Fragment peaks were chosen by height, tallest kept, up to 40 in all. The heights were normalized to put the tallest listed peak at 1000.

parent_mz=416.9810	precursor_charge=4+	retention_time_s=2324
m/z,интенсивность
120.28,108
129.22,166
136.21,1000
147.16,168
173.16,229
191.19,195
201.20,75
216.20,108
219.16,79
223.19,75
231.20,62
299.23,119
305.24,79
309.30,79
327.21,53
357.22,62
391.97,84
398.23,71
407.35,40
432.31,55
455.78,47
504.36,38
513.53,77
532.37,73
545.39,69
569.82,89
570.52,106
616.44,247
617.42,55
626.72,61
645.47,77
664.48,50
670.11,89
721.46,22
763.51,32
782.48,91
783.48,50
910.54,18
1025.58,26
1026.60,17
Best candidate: YYSILDKHLNLSAK
Assignment confidence: firm
Calculated monoisotopic mass: 1663.8934 Da | Precursor mass error: +0.9 ppm | Matched intensity: 59% | From protein: Rho GTPase activating protein 42 (Arhgap42, A0A1L1SSL0) | Protein positions: 141-154 | Organism: Mus musculus | Observed mass: 1663.895 Da | Residues whose order the peaks leave open: N10-L11, S12-A13
Peaks accounted for:
129.22 → y1-H2O
136.21 → imm Y
147.16 → y1
201.20 → y2-NH3
299.23 → a2
305.24 → y3
327.21 → b2
391.97 → y7^2
455.78 → y8^2
504.36 → y9-H2O^2
513.53 → y9^2
532.37 → y5
569.82 → y10^2
626.72 → y11^2
645.47 → y6
670.11 → y12^2
782.48 → y7
783.48 → y7+i
910.54 → y8
1025.58 → y9
1026.60 → y9+i

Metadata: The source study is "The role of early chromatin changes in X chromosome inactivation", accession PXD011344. The sample was sourced from Mus musculus. Sample details: strain: TX1072 female embryonic stem cell line or derived clone; material: embryonic stem cell nuclear extract; extract: anti-FLAG immunoprecipitation, on-bead digest. The peptides result from digestion with trypsin. The spectra come from Orbitrap Fusion, and fragmentation was by HCD. Expect fragment mass errors of up to 0.5 m/z.